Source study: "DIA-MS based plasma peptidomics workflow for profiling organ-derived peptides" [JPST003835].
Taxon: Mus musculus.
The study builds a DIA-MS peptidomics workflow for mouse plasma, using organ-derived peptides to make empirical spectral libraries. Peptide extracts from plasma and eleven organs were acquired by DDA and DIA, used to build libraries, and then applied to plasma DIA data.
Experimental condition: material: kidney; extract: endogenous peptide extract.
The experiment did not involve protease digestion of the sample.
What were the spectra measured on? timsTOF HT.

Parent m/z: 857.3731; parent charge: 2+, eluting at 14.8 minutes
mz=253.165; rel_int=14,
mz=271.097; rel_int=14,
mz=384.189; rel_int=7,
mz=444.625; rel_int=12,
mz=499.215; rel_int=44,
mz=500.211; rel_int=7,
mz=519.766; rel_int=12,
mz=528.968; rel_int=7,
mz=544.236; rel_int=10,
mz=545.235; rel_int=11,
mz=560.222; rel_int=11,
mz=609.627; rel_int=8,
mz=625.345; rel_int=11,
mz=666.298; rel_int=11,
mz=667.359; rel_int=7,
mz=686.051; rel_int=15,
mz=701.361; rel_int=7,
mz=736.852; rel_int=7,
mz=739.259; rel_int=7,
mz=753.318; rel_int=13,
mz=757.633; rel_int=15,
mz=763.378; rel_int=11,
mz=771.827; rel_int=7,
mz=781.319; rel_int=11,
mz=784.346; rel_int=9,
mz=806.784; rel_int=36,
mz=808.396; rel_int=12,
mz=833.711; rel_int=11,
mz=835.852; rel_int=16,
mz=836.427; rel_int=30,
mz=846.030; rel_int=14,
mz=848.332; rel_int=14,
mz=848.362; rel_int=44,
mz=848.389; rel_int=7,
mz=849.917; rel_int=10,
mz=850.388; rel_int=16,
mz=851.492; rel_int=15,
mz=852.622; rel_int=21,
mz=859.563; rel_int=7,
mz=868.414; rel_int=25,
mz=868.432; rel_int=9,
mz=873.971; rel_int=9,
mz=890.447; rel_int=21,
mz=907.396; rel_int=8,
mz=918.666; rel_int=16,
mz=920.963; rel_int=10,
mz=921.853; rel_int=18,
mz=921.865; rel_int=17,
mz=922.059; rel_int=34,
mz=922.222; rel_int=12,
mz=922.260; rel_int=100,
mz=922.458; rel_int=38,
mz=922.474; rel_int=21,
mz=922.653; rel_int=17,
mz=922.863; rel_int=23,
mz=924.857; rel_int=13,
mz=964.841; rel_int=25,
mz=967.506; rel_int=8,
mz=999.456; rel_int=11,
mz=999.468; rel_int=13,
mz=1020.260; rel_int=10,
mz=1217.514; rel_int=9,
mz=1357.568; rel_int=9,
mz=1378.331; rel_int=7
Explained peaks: 499.215 (y4), 848.362 (precursor-H2O^2+), 868.414 (b7), 850.388 (b7-H2O), 253.165 (b2-NH3), 999.456 (b8), 384.189 (y3)
ID: IRPQEEDMTDDLDH
Est. probability: 90%
Not ruled out: none
Elemental formula: C69H108N20O29S
Calculated monoisotopic mass: 1712.7312 Da
Mass error: +0.3 ppm
Matched intensity: 16%
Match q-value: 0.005
Source protein: Glycine N-acyltransferase-like protein Keg1 (Keg1, Q9DCY0)
Protein's organism: Mus musculus
Observed mass: 1712.732 Da
Residues whose order the peaks leave open: I1-D7, T9-D10, L12-H14